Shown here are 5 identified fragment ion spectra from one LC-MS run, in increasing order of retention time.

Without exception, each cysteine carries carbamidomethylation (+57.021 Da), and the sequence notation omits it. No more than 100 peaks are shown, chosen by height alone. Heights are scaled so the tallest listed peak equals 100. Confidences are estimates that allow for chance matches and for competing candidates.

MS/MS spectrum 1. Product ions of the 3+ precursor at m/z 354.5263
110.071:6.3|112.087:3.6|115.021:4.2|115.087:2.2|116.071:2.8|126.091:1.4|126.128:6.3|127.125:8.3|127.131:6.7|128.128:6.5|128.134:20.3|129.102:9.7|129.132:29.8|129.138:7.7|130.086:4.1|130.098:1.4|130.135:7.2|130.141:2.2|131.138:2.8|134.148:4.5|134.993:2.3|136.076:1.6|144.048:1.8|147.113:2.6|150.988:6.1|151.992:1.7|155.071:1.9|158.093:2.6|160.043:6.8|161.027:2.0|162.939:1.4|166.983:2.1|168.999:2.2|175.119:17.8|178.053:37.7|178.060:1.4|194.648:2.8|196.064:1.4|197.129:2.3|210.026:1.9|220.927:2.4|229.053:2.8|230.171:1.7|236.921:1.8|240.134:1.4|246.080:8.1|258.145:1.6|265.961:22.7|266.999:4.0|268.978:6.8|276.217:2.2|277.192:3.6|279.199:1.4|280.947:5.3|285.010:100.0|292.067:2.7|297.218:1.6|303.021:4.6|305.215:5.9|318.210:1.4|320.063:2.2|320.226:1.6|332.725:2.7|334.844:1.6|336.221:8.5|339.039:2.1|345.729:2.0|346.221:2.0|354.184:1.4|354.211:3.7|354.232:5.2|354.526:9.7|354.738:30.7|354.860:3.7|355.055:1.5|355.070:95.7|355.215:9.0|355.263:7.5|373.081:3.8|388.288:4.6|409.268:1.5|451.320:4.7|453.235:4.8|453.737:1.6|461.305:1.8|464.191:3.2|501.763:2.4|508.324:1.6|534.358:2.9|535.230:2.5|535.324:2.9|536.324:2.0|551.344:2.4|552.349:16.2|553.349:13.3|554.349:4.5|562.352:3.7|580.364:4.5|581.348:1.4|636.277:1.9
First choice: RLRTACER 90%
Bond coverage: 5 of 7
Observed mass: 1060.557 Da
Peak identities: immonium R-NH3 at 112.087, y1-NH3 at 158.093, y1 at 175.119, prec³⁺ at 354.526, prec³⁺ isotope at 354.860, b3-NH3 at 409.268, y7²⁺ at 453.235, y7²⁺ isotope at 453.737, y3 at 464.191, y4 at 535.230, b5-H2O at 580.364, b5-NH3 at 581.348, y5 at 636.277

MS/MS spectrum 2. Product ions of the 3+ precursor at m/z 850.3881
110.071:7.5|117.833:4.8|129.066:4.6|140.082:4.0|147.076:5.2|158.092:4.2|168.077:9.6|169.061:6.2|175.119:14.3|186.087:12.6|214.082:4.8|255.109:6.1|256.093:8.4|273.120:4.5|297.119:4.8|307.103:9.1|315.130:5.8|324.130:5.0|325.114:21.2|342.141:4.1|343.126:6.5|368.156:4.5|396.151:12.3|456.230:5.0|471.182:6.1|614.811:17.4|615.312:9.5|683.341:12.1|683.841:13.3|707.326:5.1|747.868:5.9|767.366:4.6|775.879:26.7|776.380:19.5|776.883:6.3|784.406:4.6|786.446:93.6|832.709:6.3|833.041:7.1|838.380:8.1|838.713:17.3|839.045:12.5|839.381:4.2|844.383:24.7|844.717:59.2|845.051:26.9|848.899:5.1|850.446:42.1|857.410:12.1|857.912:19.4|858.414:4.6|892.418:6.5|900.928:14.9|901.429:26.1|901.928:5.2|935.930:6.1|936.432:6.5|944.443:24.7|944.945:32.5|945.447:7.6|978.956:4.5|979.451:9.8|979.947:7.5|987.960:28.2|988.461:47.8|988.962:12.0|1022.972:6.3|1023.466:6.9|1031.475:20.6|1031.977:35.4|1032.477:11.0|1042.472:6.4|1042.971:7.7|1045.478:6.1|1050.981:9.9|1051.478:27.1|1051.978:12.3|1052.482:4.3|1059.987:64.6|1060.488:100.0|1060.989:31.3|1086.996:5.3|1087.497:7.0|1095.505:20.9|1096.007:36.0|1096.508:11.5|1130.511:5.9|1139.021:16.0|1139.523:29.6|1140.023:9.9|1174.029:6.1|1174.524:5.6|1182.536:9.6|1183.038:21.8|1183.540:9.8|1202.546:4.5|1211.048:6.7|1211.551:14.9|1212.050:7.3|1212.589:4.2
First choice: QGSSAGSSSSYGQHGSGSRQSLGHSR 99%
Bond coverage: 16 of 25
Observed mass: 2548.142 Da
Peak identities: immonium H at 110.071, AG internal at 129.066, a2 at 158.092, b2-H2O at 168.077, b2-NH3 at 169.061, y1 at 175.119, b2 at 186.087, b3-H2O at 255.109, b3-NH3 at 256.093, b3 at 273.120, b4-H2O at 342.141, b4-NH3 at 343.126, y4 at 456.230, b6-NH3 at 471.182, y12²⁺ at 614.811, y12²⁺ isotope at 615.312, y13²⁺ at 683.341, y13²⁺ isotope at 683.841, y15²⁺ at 775.879, y15²⁺ isotope at 776.380, y15²⁺ 2nd isotope at 776.883, y7 at 784.406, prec-H2O³⁺ at 844.383, prec-NH3³⁺ at 844.717, prec-NH3³⁺ isotope at 845.051, y16²⁺ at 857.410, y16²⁺ isotope at 857.912, y16²⁺ 2nd isotope at 858.414, y17-NH3²⁺ at 892.418, y17²⁺ at 900.928, y17²⁺ isotope at 901.429, y17²⁺ 2nd isotope at 901.928, y18-NH3²⁺ at 935.930, y18-NH3²⁺ isotope at 936.432, y18²⁺ at 944.443, y18²⁺ isotope at 944.945, y18²⁺ 2nd isotope at 945.447, y19-H2O²⁺ at 978.956, y19-NH3²⁺ at 979.451, y19-NH3²⁺ isotope at 979.947, y19²⁺ at 987.960, y19²⁺ isotope at 988.461, y19²⁺ 2nd isotope at 988.962, y20²⁺ at 1031.475, y20²⁺ isotope at 1031.977, y20²⁺ 2nd isotope at 1032.477, y21-H2O²⁺ at 1050.981, y21-NH3²⁺ at 1051.478, y21-NH3²⁺ isotope at 1051.978, y21-NH3²⁺ 2nd isotope at 1052.482, y21²⁺ at 1059.987, y21²⁺ isotope at 1060.488, y21²⁺ 2nd isotope at 1060.989, y22-NH3²⁺ at 1086.996, y22-NH3²⁺ isotope at 1087.497, y22²⁺ at 1095.505, y22²⁺ isotope at 1096.007, y22²⁺ 2nd isotope at 1096.508, y23-NH3²⁺ at 1130.511, y23²⁺ at 1139.021, y23²⁺ isotope at 1139.523, y23²⁺ 2nd isotope at 1140.023, y24-NH3²⁺ at 1174.029, y24-NH3²⁺ isotope at 1174.524, y24²⁺ at 1182.536, y24²⁺ isotope at 1183.038, y24²⁺ 2nd isotope at 1183.540, y25²⁺ at 1211.048, y25²⁺ isotope at 1211.551, y25²⁺ 2nd isotope at 1212.050

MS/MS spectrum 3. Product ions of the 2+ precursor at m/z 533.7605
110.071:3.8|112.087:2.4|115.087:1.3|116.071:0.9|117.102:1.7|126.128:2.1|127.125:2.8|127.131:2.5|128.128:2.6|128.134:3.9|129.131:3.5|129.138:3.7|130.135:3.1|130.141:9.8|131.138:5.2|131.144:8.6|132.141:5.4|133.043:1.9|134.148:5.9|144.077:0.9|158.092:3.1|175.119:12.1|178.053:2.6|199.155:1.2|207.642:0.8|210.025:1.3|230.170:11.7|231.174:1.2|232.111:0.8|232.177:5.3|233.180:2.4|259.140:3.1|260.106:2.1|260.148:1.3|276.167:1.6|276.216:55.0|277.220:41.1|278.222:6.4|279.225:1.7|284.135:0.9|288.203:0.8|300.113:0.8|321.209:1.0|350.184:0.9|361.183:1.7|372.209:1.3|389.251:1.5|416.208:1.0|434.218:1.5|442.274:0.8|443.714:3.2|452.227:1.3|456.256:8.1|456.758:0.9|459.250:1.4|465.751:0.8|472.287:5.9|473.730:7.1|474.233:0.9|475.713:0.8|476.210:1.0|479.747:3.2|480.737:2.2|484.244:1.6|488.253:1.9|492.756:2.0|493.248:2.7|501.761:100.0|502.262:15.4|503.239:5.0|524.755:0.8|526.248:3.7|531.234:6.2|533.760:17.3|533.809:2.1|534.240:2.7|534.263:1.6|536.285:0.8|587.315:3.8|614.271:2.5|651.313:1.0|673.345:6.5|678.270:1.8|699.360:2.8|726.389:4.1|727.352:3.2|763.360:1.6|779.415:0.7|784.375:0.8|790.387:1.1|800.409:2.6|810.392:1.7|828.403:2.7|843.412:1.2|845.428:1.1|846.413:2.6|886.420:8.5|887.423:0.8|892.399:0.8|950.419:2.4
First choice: VCRDM[Oxidation]ITR 90%
Bond coverage: 6 of 7
Observed mass: 1065.506 Da
Peak identities: immonium R-NH3 at 112.087, immonium C(cam) at 133.043, y1-NH3 at 158.092, y1 at 175.119, a2 at 232.111, y2-NH3 at 259.140, b2 at 260.106, y2 at 276.167, y3 at 389.251, b3 at 416.208, y4-CH4SO at 472.287, y7-NH3²⁺ at 475.713, prec-CH4SO²⁺ at 501.761, prec-CH4SO²⁺ isotope at 502.262, a4 at 503.239, prec-H2O²⁺ at 524.755, b4 at 531.234, prec²⁺ at 533.760, prec²⁺ isotope at 534.263, y4 at 536.285, y5-CH4SO at 587.315, b5-CH4SO at 614.271, y5 at 651.313, b5 at 678.270, b6-CH4SO at 727.352, y6-NH3 at 790.387, b7-CH4SO at 828.403, b7 at 892.399, y7-NH3 at 950.419

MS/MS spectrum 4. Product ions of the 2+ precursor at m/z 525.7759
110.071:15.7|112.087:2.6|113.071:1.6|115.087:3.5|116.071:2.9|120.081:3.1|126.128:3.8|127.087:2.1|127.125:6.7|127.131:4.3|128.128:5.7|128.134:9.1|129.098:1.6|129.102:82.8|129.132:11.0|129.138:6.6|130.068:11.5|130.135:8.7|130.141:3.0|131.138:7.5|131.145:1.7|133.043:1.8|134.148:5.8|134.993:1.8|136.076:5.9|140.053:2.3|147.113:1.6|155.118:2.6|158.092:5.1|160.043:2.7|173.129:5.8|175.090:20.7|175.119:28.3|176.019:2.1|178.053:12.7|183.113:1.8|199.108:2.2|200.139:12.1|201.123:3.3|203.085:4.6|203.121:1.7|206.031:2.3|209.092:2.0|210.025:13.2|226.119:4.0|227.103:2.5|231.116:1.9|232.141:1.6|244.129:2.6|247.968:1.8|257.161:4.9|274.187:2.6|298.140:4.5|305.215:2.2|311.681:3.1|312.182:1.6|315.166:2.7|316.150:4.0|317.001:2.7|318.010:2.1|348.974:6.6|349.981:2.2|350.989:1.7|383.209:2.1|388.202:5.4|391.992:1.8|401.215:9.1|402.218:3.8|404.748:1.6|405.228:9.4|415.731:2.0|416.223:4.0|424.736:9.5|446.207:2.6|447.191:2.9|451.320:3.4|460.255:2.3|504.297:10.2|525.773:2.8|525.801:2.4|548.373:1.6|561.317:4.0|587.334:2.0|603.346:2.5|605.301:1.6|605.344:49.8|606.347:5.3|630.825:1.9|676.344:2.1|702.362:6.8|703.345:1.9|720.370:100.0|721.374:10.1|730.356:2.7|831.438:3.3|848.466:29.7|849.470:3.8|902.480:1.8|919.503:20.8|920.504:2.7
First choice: MAKDTVMVR 99%
Bond coverage: 8 of 8
Observed mass: 1049.537 Da
Peak identities: immonium R-NH3 at 112.087, y1-NH3 at 158.092, TV-CO internal at 173.129, a2 at 175.090, y1 at 175.119, TV-H2O internal at 183.113, AK internal at 200.139, TV internal at 201.123, b2 at 203.085, VM-CO internal at 203.121, VM internal at 231.116, KD internal at 244.129, y2-NH3 at 257.161, y2 at 274.187, DTV-H2O internal at 298.140, AKD internal at 315.166, DTV internal at 316.150, y3-NH3 at 388.202, y3 at 405.228, y7-H2O²⁺ at 415.731, y7-NH3²⁺ at 416.223, y7²⁺ at 424.736, b4 at 446.207, DTVM internal at 447.191, y8²⁺ at 460.255, y4 at 504.297, prec²⁺ at 525.773, y5-H2O at 587.334, y5 at 605.344, y5 isotope at 606.347, y6-H2O at 702.362, y6-NH3 at 703.345, y6 at 720.370, y6 isotope at 721.374, y7-NH3 at 831.438, y7 at 848.466, y7 isotope at 849.470, y8-NH3 at 902.480, y8 at 919.503, y8 isotope at 920.504

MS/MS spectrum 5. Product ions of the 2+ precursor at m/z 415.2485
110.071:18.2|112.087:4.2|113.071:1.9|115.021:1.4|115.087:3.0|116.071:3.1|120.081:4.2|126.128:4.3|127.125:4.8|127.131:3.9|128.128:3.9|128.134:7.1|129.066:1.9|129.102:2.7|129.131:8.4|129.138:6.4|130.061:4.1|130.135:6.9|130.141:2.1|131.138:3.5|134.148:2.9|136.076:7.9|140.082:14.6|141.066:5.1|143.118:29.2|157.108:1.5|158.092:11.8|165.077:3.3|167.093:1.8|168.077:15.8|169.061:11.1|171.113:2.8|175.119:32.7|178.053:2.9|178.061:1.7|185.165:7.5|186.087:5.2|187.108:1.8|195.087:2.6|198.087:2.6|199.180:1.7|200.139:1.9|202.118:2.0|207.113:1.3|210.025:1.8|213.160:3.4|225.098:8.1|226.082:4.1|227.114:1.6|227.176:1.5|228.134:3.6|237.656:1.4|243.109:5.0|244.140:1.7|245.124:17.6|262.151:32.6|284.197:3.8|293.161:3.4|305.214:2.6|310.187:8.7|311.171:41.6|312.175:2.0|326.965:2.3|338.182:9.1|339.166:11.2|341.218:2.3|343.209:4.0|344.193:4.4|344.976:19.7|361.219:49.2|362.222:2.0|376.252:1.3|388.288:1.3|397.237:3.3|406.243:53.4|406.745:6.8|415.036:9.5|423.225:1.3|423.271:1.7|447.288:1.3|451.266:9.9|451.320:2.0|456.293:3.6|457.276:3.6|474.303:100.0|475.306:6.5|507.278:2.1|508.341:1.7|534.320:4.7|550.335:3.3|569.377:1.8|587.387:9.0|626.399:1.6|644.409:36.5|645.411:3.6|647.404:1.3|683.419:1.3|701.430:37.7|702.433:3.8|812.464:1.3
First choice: QGGILVSR 99%
Bond coverage: 7 of 7
Observed mass: 828.482 Da
Peak identities: immonium R-NH3 at 112.087, GI-CO internal at 143.118, y1-H2O at 157.108, a2 at 158.092, b2-H2O at 168.077, b2-NH3 at 169.061, GI internal at 171.113, y1 at 175.119, LV-CO internal at 185.165, b2 at 186.087, VS internal at 187.108, IL-CO internal at 199.180, LV internal at 213.160, b3-H2O at 225.098, b3-NH3 at 226.082, IL internal at 227.176, GGI internal at 228.134, y4²⁺ at 237.656, b3 at 243.109, y2-H2O at 244.140, y2-NH3 at 245.124, y2 at 262.151, GIL internal at 284.197, b4-H2O at 338.182, b4-NH3 at 339.166, GGIL internal at 341.218, y3-H2O at 343.209, y3-NH3 at 344.193, y3 at 361.219, y3 isotope at 362.222, prec-H2O²⁺ at 406.243, prec-H2O²⁺ isotope at 406.745, b5-H2O at 451.266, y4-H2O at 456.293, y4-NH3 at 457.276, y4 at 474.303, y4 isotope at 475.306, b6-H2O at 550.335, y5-H2O at 569.377, y5 at 587.387, y6-H2O at 626.399, y6 at 644.409, y6 isotope at 645.411, y7-H2O at 683.419, y7 at 701.430, y7 isotope at 702.433

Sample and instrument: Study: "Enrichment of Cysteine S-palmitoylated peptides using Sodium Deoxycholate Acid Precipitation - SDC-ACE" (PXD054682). Species in the dataset: Acyrthosiphon pisum and Mus musculus. Conditions of this sample: material: tissue membrane protein fraction (pooled TMT mix of six tissues); tmt channels: kidney, heart, brain, liver, brown adipose tissue, white adipose tissue (2 replicates each), tissue mixture; extract: SDC-ACE enriched de-palmitoylated peptides; method: TMTpro labelling, high pH RP fractionation, Orbitrap Exploris 480, HCD; fraction: high pH fraction 03. Proteolysis was carried out with trypsin. Fragmentation was done with HCD.